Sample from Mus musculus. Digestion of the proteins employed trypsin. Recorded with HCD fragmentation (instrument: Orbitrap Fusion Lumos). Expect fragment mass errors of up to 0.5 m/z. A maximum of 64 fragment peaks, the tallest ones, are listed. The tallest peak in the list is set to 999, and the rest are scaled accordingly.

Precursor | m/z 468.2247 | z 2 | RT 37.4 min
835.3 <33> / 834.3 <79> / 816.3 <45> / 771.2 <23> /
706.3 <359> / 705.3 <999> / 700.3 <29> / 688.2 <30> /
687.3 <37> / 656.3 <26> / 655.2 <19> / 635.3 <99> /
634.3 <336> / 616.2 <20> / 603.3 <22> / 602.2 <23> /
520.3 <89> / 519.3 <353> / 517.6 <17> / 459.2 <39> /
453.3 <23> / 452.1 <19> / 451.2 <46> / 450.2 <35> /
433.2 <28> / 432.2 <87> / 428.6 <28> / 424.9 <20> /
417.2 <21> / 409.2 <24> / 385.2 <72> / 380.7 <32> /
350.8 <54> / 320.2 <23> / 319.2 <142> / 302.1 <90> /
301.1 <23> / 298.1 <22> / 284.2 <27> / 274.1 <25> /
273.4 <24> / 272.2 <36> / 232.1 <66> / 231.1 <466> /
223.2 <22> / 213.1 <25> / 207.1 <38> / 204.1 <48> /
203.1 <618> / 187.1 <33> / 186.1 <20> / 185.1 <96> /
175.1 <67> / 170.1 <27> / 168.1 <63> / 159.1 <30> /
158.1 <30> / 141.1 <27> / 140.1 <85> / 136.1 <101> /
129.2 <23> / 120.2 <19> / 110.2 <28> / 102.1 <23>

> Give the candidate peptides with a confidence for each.
TEADSISGR
Posterior probability: 99%
Also possible: none in contention

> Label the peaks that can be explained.
175.1 [y(1)], 232.1 [y(2)], 319.2 [y(3)], 432.2 [y(4)], 519.3 [y(5)], 634.3 [y(6)], 705.3 [y(7)], 834.3 [y(8)], 231.1 [b(2)], 302.1 [b(3)], 417.2 [b(4)], 158.1 [y(1)-NH3], 301.1 [y(3)-H2O], 816.3 [y(8)-H2O], 213.1 [b(2)-H2O], 284.2 [b(3)-H2O], 203.1 [a(2)], 274.1 [a(3)], 433.2 [y(4) isotope], 520.3 [y(5) isotope], 635.3 [y(6) isotope], 706.3 [y(7) isotope], 835.3 [y(8) isotope]

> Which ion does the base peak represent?
The signal at m/z 705.3 is annotated y(7): the last 7 residues (ADSISGR), charge 1+.

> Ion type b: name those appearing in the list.
b2, b3 and b4.